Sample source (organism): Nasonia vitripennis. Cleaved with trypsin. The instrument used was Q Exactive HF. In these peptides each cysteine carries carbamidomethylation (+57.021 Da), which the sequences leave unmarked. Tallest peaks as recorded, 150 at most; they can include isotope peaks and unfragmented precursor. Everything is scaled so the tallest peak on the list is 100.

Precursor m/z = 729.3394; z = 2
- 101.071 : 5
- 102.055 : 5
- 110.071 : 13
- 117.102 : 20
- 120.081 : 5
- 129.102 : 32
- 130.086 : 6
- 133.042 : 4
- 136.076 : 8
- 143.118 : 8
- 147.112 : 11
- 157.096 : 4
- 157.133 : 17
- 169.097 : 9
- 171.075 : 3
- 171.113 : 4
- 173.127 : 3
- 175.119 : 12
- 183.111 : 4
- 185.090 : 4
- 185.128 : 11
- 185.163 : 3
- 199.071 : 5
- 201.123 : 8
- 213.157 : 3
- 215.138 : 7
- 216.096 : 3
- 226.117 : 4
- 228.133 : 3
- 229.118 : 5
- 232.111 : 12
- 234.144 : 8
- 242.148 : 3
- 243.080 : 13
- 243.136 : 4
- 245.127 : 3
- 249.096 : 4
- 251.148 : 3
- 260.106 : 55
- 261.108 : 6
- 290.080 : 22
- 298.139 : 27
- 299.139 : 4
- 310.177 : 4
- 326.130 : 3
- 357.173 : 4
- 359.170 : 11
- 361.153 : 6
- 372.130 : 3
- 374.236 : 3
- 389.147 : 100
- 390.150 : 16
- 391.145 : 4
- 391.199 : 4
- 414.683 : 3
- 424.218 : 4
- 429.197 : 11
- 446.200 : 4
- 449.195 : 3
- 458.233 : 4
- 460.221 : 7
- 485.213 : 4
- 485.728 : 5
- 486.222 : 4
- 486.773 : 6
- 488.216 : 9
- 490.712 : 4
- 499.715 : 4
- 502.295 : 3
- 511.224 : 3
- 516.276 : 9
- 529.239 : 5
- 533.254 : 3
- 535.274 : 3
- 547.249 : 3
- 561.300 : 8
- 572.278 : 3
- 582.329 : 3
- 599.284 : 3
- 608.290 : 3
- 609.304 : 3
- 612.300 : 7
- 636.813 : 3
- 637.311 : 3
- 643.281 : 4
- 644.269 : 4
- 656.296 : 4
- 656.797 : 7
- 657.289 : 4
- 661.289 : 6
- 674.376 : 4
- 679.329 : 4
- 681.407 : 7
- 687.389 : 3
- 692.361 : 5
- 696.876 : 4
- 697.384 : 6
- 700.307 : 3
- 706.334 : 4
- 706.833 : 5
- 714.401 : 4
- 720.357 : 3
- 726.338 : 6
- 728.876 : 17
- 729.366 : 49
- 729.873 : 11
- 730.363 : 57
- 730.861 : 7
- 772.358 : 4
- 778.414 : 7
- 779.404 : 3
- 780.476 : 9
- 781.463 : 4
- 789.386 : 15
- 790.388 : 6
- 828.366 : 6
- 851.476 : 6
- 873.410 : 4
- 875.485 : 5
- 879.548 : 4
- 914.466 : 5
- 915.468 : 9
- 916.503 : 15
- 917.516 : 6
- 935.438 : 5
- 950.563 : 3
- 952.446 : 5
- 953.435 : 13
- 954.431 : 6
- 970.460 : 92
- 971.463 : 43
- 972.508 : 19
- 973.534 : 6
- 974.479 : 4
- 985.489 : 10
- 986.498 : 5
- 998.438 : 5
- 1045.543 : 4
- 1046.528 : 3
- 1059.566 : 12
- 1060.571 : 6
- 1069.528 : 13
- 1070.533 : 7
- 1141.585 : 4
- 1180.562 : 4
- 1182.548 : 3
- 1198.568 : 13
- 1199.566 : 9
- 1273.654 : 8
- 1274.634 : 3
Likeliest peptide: VCEVPFNSTNKY, 99%
Mods: only the fixed ones
Theoretical neutral mass: 1456.6657 Da
Error: -1.0 ppm
Intensity explained: 38%
Backbone bonds with an ion: 8 of 11
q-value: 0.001
Termini: one end was not made by the enzyme
Order not fixed by the main ion series: V1-C2, S8-T9, K11-Y12
Peaks accounted for: E immonium (102.055), F immonium (120.081), C(cam) immonium (133.042), Y immonium (136.076), a_2 (232.111), b_2 (260.106), b_2+i (261.108), y_2 (310.177), int PFN (359.170), a_3 (361.153), b_3 (389.147), b_3+i (390.150), y_3 (424.218), int PFNS (446.200), a_4 (460.221), y_8(2+) (485.728), b_4 (488.216), y_9(2+) (535.274), int PFNST (547.249), y_5 (612.300), int PFNSTN (661.289), y_6 (726.338), b_7-H2O (828.366), y_7 (873.410), y_8-H2O (952.446), y_8-NH3 (953.435), y_8-NH3+i (954.431), y_8 (970.460), y_8+i (971.463), y_9 (1069.528), y_9+i (1070.533), y_10-H2O (1180.562), y_10 (1198.568), y_10+i (1199.566)